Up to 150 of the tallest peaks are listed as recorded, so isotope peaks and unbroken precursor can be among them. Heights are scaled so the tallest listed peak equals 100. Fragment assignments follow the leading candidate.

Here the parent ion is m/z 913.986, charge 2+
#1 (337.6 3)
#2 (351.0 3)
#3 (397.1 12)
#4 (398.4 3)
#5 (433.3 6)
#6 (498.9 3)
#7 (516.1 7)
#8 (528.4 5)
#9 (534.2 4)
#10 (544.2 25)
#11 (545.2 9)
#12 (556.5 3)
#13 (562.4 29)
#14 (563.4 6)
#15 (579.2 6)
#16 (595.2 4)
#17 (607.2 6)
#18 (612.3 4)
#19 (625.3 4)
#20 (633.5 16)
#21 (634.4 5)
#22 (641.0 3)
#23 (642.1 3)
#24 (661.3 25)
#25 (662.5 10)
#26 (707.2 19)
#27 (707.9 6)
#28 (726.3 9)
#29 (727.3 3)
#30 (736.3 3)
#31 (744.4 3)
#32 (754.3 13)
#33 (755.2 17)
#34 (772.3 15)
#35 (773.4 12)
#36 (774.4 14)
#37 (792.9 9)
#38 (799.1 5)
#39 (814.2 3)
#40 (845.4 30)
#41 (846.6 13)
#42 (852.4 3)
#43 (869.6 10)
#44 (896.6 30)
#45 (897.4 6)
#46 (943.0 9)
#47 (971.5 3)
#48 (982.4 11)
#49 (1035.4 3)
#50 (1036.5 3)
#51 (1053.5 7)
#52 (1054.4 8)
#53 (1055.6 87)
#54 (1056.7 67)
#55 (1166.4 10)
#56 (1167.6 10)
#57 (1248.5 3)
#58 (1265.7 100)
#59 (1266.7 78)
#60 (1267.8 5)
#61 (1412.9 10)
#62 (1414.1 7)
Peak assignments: 433.3 y4; 661.3 y6; 774.4 y7; 845.4 y8; 1055.6 y10; 528.4 y10^2; 1265.7 y12; 633.5 y12^2; 1412.9 y13; 707.2 y13^2; 792.9 y15^2; 772.3 b7; 869.6 b8; 982.4 b9; 1053.5 b10; 397.1 b4-H2O; 754.3 b7-H2O; 1035.4 b10-H2O; 534.2 a5; 744.4 a7; 544.2 b5-H2O or y5-H2O; 562.4 y5 or b5; 662.5 y6 iso1; 846.6 y8 iso1; 1056.7 y10 iso1; 1266.7 y12 iso1
Match: ELGDFPLPIALVENSGR
Confidence in the match: secure
Chemical formula: C82H131N21O26
Monoisotopic mass: 1825.9574 Da
Cleavages seen: 9 of 16
Precursor neutral mass: 1825.957 Da
Order taken from the database: E1-L2, G3-D4, P6-L7, V12-E13, N14-R17

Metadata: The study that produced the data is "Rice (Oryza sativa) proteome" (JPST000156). The biological source of the sample is Oryza sativa. Shotgun proteogenomics of undifferentiated cultured rice cells to build a proteome database that maps peptides to the rice genome and finds novel gene features. Tryptic digests were analysed unfractionated or after strong cation exchange or isoelectric focusing fractionation. Sample details: material: undifferentiated cultured cells; extract: tryptic digest. Peptides were produced with trypsin as the protease. Note that the instrument was LTQ Orbitrap. The fragment scans are low resolution (about ±0.5 m/z).